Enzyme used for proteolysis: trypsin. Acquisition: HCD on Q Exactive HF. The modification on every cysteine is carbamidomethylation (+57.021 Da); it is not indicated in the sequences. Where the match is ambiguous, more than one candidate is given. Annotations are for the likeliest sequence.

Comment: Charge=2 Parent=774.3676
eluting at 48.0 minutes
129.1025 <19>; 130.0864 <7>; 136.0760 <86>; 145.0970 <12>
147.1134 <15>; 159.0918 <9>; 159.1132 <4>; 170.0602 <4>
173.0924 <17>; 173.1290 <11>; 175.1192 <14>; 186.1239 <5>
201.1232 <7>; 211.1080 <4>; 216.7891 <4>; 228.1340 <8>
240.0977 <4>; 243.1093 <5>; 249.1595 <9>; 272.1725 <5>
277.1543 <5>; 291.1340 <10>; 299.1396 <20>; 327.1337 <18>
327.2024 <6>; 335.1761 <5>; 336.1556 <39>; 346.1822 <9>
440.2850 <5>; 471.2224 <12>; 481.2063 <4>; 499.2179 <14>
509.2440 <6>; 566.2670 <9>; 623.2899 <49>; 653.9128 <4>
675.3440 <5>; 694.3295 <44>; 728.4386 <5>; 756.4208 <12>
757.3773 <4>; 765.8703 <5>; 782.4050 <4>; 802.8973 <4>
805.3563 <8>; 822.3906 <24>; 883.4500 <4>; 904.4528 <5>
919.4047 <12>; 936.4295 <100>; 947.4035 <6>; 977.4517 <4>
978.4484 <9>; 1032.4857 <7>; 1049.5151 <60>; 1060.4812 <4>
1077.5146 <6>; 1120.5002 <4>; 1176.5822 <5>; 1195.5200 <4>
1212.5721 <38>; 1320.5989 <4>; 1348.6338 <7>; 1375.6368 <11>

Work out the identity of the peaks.
175.1192 y1
346.1822 y3
509.2440 y4
566.2670 y5
623.2899 y6
694.3295 y7
822.3906 y8
936.4295 y9
1049.5151 y10
1212.5721 y11
1375.6368 y12
173.0924 b2
336.1556 b3
499.2179 b4
805.3563 y8-17
919.4047 y9-17
1032.4857 y10-17
481.2063 b4-18
145.0970 a2
471.2224 a4
228.1340 int. IN
243.1093 int. NQ
249.1595 int. YI-28
277.1543 int. YI
299.1396 int. YY-28
327.1337 int. YY
136.0760 imm(Y)

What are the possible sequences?
TAYYINQAGGYGNR [99%]

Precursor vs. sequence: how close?
The calculated value is m/z 774.3655, and the resulting error is +2.7 ppm.

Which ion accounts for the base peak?
m/z 936.4295 is y9: the last 9 residues (NQAGGYGNR), charge 1+.

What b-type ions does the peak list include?
b2, b3 and b4.